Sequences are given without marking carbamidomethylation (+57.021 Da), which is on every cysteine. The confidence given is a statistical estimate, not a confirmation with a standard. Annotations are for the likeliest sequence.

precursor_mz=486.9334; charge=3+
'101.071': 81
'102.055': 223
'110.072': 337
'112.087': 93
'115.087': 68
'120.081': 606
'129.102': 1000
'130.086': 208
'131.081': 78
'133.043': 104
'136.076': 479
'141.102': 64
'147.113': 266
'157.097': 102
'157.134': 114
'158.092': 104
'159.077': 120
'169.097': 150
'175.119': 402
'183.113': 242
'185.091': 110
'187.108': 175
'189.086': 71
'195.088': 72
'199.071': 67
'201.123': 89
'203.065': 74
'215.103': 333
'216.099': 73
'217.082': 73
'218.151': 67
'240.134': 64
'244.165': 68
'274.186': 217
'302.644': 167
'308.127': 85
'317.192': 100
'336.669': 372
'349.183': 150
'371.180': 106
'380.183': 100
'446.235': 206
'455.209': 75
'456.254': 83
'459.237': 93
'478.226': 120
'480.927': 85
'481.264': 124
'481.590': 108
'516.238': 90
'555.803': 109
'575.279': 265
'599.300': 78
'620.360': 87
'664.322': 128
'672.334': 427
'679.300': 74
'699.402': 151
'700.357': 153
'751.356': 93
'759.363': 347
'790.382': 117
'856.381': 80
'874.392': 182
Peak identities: immonium E (102.055) | immonium R-NH3 (112.087) | y1-NH3+ (158.092) | y1+ (175.119) | y3+ (349.183) | y4+ (478.226) | prec-H2O+++ (480.927) | prec-H2O+++ 13C (481.264) | b10++ (555.803) | b5-NH3+ (620.360) | y6+ (664.322) | y7+ (751.356)
Top candidate: RRPLNASSVESSR, probability 90%
Mods: none
Formula: C58H103N23O21
Calculated monoisotopic mass: 1457.7699 Da
Precursor error: +5.8 ppm
Explained intensity: 16%
Bond coverage: 5 of 12
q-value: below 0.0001
Organism: Echinococcus multilocularis
Measured neutral mass: 1457.778 Da
Order taken from the database: R1-A6, S8-V9

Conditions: The sample comes from Echinococcus multilocularis. The proteins were cleaved with trypsin. For these spectra the fragmentation method was HCD.